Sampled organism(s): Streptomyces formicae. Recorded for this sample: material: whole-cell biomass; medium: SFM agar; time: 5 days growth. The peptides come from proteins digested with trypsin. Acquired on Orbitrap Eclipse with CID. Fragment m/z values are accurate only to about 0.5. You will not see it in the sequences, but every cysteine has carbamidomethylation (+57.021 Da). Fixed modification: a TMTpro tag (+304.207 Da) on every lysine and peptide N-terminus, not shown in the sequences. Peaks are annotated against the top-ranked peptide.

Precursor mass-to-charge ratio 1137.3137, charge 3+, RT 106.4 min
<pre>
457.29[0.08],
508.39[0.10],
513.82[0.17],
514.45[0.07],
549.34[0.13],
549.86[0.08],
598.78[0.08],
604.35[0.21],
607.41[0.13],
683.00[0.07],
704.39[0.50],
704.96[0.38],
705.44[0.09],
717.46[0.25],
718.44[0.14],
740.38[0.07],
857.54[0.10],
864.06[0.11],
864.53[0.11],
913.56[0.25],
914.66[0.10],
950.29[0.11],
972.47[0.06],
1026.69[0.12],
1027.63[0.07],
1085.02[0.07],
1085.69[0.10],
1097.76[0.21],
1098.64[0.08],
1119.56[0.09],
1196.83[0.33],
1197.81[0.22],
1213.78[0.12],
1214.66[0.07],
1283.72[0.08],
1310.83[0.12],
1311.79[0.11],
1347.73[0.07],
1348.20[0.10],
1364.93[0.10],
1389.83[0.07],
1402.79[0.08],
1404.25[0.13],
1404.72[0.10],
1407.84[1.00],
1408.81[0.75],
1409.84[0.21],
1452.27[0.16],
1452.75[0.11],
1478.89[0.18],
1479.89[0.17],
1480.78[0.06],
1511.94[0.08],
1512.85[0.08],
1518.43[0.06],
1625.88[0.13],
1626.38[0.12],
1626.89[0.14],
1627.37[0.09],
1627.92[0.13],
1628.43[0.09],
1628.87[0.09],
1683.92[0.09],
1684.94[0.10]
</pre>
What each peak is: 508.39: y2; 607.41: y3; 857.54: y5; 972.47: y6; 1085.69: y7; 1213.78: y9; 1310.83: y10; 1407.84: y11; 704.39: y11++; 1478.89: y12; 1625.88: y13; 864.06: y14++; 950.29: y16++; 1347.73: y24++; 1404.25: y25++; 604.35: b3; 717.46: b4; 913.56: b6; 457.29: b6++; 1026.69: b7; 513.82: b7++; 1097.76: b8; 549.34: b8++; 1196.83: b9; 1283.72: b10; 1511.94: b12; 1683.92: b14; 1389.83: y11-H2O; 1364.93: b11-H2O; 1452.27: b26++ or y26-H2O++; 718.44: b4 isotope; 914.66: b6 isotope; 1027.63: b7 isotope; 1197.81: b9 isotope; 1214.66: y9 isotope; 1311.79: y10 isotope; 1408.81: y11 isotope; 1479.89: y12 isotope; 1512.85: b12 isotope; 1684.94: b14 isotope
Best hit: ALDLPVLAVSVEGDTFAPPGALDHLVGK (prob. 0.99)
Formula: C144[13C]14H255N33[15N]4O45
Matched intensity: 74%
Bonds covered: 19 of 27
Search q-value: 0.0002
Source protein: Hydrolase of the alpha/beta superfamily (KY5_2202c, A0A291Q600)
Precursor neutral mass: 3408.919 Da
Order taken from the database: A1-D3, P5-V6, V11-E12, G13-D14, G20-A21, H24-L25, G27-K28